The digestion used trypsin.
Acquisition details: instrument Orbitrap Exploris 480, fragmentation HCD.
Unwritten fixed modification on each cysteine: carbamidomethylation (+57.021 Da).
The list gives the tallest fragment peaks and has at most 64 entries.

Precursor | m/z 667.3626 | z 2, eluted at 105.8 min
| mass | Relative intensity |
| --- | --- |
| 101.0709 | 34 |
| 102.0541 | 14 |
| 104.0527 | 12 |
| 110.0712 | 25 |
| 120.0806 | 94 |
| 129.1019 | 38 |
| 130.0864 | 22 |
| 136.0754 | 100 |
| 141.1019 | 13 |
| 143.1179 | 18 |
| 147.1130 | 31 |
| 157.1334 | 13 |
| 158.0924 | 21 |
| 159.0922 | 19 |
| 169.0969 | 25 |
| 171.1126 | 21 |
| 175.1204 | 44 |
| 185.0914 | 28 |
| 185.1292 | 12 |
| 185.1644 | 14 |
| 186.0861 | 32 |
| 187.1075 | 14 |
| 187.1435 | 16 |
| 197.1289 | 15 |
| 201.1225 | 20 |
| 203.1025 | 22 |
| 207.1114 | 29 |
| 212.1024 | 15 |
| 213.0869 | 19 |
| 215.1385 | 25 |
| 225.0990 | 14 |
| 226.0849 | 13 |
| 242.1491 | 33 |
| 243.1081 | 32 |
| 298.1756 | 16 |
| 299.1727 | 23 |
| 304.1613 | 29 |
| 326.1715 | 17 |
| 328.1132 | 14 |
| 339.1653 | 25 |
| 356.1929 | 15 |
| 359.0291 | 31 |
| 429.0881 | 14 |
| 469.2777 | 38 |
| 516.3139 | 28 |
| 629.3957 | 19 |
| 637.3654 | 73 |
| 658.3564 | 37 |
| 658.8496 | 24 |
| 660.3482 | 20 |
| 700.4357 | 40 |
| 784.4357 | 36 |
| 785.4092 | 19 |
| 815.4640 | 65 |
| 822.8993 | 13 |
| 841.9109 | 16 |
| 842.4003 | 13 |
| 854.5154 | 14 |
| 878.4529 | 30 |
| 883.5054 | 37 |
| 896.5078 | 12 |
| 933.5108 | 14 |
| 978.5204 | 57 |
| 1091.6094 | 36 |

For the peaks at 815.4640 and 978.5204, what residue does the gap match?
Observed 163.0564, residue mass 163.0633, matched to tyrosine (Y).

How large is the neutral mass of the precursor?
1332.711 Da, obtained as 2 × (m/z − 1.00728).

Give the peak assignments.
175.1204 [y1 +R], 516.3139 [y4 +LLD], 629.3957 [y5 +I], 700.4357 [y6 +A], 815.4640 [y7 +D], 978.5204 [y8 +Y], 1091.6094 [y9 +L], 243.1081 [b2 +QN], 356.1929 [b3 +L], 158.0924 [y1-NH3], 225.0990 [b2-H2O], 226.0849 [b2-NH3], 339.1653 [b3-NH3], 101.0709 [a1], 658.3564 [precursor-H2O(2+)], 658.8496 [precursor-NH3(2+)], 136.0754 [Imm-Y]

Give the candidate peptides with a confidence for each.
1. QNLYDAILLDR (near certain)

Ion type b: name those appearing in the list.
b2 and b3.

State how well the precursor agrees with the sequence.
The calculated m/z equals 667.3592; accordingly, the error equals +5.2 ppm.

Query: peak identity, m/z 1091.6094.
At m/z 1091.6094 the ion is y9, which denotes the last 9 residues (LYDAILLDR), charge 1+.